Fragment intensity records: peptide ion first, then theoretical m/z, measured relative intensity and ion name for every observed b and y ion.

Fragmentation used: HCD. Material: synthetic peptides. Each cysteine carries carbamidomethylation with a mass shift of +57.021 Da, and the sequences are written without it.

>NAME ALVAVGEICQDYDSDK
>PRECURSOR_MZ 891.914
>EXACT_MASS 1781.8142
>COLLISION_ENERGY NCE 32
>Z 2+
#Peak m/z,Relative intensity,Annotation
147.113,6.0,y1
185.128,63.0,b2
262.140,5.0,y2
284.197,88.0,b3
349.172,14.0,y3
355.234,69.0,b4
454.302,8.0,b5
464.199,15.0,y4
511.324,2.0,b6
515.693,2.0,y8(2+)
572.235,1.0,y9(2+)
627.262,27.0,y5
640.366,5.0,b7
714.801,2.0,y12(2+)
742.289,23.0,y6
750.320,2.0,y13(2+)
753.451,1.0,b8
870.348,14.0,y7
1030.378,49.0,y8
1143.462,30.0,y9
1272.505,11.0,y10
1329.526,100.0,y11
1428.595,24.0,y12
1499.632,20.0,y13
1598.700,3.0,y14
//

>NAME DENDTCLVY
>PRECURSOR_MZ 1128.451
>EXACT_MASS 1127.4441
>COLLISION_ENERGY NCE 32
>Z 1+
#Peak m/z,Relative intensity,Annotation
245.077,71.0,b2
359.120,60.0,b3
474.147,80.0,b4
575.194,100.0,b5
735.225,37.0,b6
848.309,25.0,b7
//

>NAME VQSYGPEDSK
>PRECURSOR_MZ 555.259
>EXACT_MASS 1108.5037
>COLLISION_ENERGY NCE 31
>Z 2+
#Peak m/z,Relative intensity,Annotation
147.113,1.0,y1
228.134,36.0,b2
234.145,11.0,y2
315.166,7.0,b3
349.172,5.0,y3
398.180,2.0,y7(2+)
505.725,2.0,y9(2+)
575.267,14.0,y5
632.289,33.0,y6
795.352,19.0,y7
882.384,100.0,y8
1010.443,3.0,y9
//

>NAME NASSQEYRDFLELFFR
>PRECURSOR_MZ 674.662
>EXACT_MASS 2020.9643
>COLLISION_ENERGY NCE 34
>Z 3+
#Peak m/z,Relative intensity,Annotation
175.119,11.0,y1
186.087,23.0,b2
273.119,2.0,b3
322.187,4.0,y2
469.256,11.0,y3
582.340,18.0,y4
621.835,3.0,y9(2+)
703.367,19.0,y10(2+)
711.382,16.0,y5
767.888,13.0,y11(2+)
824.466,7.0,y6
831.917,14.0,y12(2+)
875.433,41.0,y13(2+)
918.949,100.0,y14(2+)
924.434,2.0,b15(2+)
954.468,14.0,y15(2+)
971.535,5.0,y7
1051.444,2.0,b9
1086.562,5.0,y8
//

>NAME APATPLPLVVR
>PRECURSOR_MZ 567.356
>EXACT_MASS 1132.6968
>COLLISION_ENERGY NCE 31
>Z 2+
#Peak m/z,Relative intensity,Annotation
169.097,24.0,b2
175.119,6.0,y1
240.134,14.0,b3
292.200,2.0,y5(2+)
341.182,19.0,b4
397.268,4.0,y7(2+)
447.792,5.0,y8(2+)
531.837,7.0,y10(2+)
551.319,1.0,b6
583.393,19.0,y5
696.477,4.0,y6
793.529,100.0,y7
894.577,15.0,y8
965.614,20.0,y9
//

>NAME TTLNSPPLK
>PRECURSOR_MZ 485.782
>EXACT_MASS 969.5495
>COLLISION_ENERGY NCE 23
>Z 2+
#Peak m/z,Relative intensity,Annotation
147.113,11.0,y1
203.103,55.0,b2
260.197,2.0,y2
316.187,4.0,b3
357.250,4.0,y3
384.734,15.0,y7(2+)
430.230,5.0,b4
435.258,9.0,y8(2+)
454.302,28.0,y4
517.262,6.0,b5
541.334,18.0,y5
655.377,56.0,y6
768.461,100.0,y7
824.451,6.0,b8
869.509,7.0,y8
//

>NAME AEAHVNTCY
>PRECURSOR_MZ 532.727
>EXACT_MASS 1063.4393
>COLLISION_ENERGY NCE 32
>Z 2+
#Peak m/z,Relative intensity,Annotation
182.081,100.0,y1
201.087,21.0,b2
272.124,2.0,b3
311.651,6.0,b6(2+)
342.112,39.0,y2
362.175,38.0,b7(2+)
409.183,50.0,b4
443.159,3.0,y3
508.251,60.0,b5
622.294,61.0,b6
723.342,56.0,b7
864.367,4.0,y7
883.373,23.0,b8
//

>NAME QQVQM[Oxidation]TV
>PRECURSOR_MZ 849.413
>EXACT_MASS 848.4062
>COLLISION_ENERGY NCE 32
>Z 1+
#Peak m/z,Relative intensity,Annotation
219.134,37.3,y2
257.124,94.7,b2
356.193,100.0,b3
366.169,58.6,y3
484.251,14.7,b4
494.228,34.7,y4
631.287,14.7,b5
//

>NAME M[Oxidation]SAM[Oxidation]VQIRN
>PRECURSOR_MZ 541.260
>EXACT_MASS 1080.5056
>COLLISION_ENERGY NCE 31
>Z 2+
#Peak m/z,Relative intensity,Annotation
133.061,19.0,y1
235.075,100.0,b2
289.162,61.0,y2
306.112,50.0,b3
402.246,46.0,y3
453.147,23.0,b4
475.233,33.0,b8(2+)
530.305,87.0,y4
629.373,97.0,y5
776.408,62.0,y6
847.445,87.0,y7
934.477,26.0,y8
//

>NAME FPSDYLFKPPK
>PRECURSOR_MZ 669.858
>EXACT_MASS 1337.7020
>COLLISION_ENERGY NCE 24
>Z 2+
#Peak m/z,Relative intensity,Annotation
147.113,1.0,y1
244.166,10.0,y2
245.128,15.0,b2
332.160,6.0,b3
341.218,73.0,y3
447.187,16.0,b4
469.313,11.0,y4
547.798,15.0,y9(2+)
596.324,100.0,y10(2+)
610.251,7.0,b5
616.382,14.0,y5
723.335,15.0,b6
729.466,13.0,y6
870.403,11.0,b7
892.529,15.0,y7
998.498,27.0,b8
1007.556,6.0,y8
1094.588,31.0,y9
1191.641,5.0,y10
//